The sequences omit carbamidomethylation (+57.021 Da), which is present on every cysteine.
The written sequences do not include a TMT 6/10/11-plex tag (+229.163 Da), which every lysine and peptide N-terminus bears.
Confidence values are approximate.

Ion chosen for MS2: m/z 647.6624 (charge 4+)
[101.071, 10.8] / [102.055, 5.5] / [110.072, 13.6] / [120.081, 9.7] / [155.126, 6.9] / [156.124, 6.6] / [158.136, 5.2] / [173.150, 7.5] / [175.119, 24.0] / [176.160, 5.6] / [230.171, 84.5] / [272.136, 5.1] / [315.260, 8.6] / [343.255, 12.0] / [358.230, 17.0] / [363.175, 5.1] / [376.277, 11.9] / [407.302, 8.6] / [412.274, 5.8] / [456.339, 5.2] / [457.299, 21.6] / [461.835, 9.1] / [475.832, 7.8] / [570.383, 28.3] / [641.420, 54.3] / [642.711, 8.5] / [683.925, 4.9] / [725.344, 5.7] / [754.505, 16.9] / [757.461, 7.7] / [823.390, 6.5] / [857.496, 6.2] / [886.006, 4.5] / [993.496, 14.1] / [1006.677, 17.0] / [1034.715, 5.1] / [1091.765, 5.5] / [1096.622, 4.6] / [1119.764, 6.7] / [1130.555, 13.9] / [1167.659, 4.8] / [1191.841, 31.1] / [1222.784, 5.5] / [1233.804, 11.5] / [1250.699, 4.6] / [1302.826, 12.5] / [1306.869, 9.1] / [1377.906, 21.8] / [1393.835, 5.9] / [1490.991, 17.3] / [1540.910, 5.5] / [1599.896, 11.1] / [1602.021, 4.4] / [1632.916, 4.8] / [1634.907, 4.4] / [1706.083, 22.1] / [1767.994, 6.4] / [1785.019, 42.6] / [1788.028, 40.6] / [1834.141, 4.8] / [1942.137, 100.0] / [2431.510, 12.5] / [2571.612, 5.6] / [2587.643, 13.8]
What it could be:
  QVLALQSQLADTKKK, 99%
Monoisotopic mass: 2586.6244 Da | Matched intensity: 41% | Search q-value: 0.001 | Protein match: Myosin-10 (MYH10, P35580) | Position in protein: 1365-1379
What each peak is: 101.071: imm. Q, 230.171: whole tag, 358.230: b1, 376.277: y1, 457.299: b2, 570.383: b3, 641.420: b4, 754.505: b5, 1191.841: y4, 1306.869: y5, 1377.906: y6, 1490.991: y7, 1602.021: y8-NH3, 1706.083: y9, 1834.141: y10, 2587.643: precursor

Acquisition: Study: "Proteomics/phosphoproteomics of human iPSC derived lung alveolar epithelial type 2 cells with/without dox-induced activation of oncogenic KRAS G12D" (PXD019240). Sample: Homo sapiens. The sample: strain: iPSC line with NKX2-1 GFP and SFTPC tdTomato reporters; material: iPSC-derived alveolar epithelial type 2 cells; genotype: doxycycline-inducible KRAS G12D in AAVS1; extract: whole proteome; tmt mix: doxycycline vs vehicle. The sample was digested using trypsin. MS instrument: Q Exactive HF-X. Where isotope peaks gave a fragment's charge, it was converted to its singly charged m/z.